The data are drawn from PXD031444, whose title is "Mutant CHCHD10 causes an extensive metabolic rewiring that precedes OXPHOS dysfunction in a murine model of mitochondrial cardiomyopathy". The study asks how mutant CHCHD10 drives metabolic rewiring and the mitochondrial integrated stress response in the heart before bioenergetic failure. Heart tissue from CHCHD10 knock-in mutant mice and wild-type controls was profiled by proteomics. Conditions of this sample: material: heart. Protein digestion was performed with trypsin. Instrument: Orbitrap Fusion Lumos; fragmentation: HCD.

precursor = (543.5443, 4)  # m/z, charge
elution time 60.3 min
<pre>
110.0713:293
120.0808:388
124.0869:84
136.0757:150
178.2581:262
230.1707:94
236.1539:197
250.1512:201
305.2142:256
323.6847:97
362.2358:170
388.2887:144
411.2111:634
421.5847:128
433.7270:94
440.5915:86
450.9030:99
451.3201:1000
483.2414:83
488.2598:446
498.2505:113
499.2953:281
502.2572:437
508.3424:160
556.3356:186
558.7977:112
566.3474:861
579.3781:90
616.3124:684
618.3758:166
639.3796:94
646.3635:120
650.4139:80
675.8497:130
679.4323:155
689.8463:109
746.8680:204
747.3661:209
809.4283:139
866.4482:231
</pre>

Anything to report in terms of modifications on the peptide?
Yes (a TMTpro tag on the N-terminus and a TMTpro tag on K13).

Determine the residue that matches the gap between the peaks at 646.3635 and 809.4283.
The match is tyrosine (Y): gap 163.0648, residue mass 163.0633.

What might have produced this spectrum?
1) [TMTpro]-GHFYGHLDFNLDK[TMTpro], secure, 99%

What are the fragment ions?
110.0713	imm H
120.0808	imm F
136.0757	imm Y
250.1512	b2(2+)
305.2142	intact tag
323.6847	b3(2+)
362.2358	b1
411.2111	b8(3+)
433.7270	b5(2+)
451.3201	y1
498.2505	b10(3+)
499.2953	b2
502.2572	b6(2+)
558.7977	b7(2+)
566.3474	y2
616.3124	b8(2+)
646.3635	b3
679.4323	y3
689.8463	b9(2+)
746.8680	b10(2+)
747.3661	b10(2+) 13C
809.4283	b4
866.4482	b5

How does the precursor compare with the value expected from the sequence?
Referenced to the computed m/z of 543.5437, the error is +1.1 ppm.

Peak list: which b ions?
b1, b2, b3, b4, b5, b6, b7, b8, b9 and b10.